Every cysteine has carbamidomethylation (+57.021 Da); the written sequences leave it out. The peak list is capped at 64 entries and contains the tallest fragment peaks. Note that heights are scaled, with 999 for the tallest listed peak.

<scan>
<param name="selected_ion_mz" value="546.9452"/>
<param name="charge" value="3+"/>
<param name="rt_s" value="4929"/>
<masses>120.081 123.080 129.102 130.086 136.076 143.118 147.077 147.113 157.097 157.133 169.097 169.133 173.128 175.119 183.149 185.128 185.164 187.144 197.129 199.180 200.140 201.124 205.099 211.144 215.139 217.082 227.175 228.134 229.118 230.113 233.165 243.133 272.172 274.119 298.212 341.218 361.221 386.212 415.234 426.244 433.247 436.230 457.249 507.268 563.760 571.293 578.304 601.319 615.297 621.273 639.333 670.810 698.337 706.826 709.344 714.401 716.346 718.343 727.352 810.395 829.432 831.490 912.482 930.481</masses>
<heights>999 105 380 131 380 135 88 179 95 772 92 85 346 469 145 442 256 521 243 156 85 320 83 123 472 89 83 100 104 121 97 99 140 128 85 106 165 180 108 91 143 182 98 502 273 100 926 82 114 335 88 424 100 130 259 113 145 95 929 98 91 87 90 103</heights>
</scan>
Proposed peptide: TIKEEIDTMAANFR
ID confidence: 0.99
PTMs: none
Elemental formula: C70H115N19O24S
Monoisotopic mass: 1637.8083 Da
Precursor error: +3.3 ppm
Intensity explained: 35%
Bonds covered: 9 of 13
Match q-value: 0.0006
Neutral mass: 1637.814 Da
Peptide ends: one end was not made by the enzyme
Order taken from the database: T1-I2, K3-E5, N12-F13
Fragment assignments:
m/z 120.08: imm F
m/z 578.30: y5
m/z 187.14: a2
m/z 507.27: y4
m/z 215.14: b2
m/z 175.12: y1
m/z 709.34: y6
m/z 197.13: b2-H2O
m/z 436.23: y3
m/z 714.40: b6
m/z 930.48: b8
m/z 810.40: y7
m/z 829.43: b7
m/z 601.32: b5

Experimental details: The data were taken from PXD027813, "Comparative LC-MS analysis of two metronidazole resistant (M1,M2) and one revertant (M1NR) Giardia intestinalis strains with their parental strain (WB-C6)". The sample was sourced from Giardia lamblia ATCC 50803. Sample conditions: material: trophozoite cells; medium: TYI-S-33; strain: WB-C6; genotype: parental, metronidazole sensitive. Digestion was done with trypsin. Acquisition details: instrument Q Exactive Plus, fragmentation HCD.